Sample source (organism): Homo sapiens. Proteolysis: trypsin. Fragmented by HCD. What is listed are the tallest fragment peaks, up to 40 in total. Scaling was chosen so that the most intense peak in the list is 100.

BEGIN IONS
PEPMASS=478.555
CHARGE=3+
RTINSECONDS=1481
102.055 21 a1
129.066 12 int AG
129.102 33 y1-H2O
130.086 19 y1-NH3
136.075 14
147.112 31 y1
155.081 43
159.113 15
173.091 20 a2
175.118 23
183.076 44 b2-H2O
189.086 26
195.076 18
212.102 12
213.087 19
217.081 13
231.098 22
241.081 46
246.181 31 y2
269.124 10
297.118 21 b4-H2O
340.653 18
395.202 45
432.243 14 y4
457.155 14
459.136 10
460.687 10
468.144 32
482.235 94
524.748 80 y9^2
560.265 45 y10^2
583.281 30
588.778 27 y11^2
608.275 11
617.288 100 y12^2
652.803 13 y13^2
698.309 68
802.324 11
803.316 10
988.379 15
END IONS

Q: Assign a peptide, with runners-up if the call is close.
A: EAGGASREEN(deam)GEVK
Est. probability: 99%
Could also be: none found
Another precursor seems to contribute: EEDTSGYR, charge 2, m/z 478.70; its peaks: 175.118 y1, 395.202 y3, 482.235 y4, 583.281 y5, 698.309 y6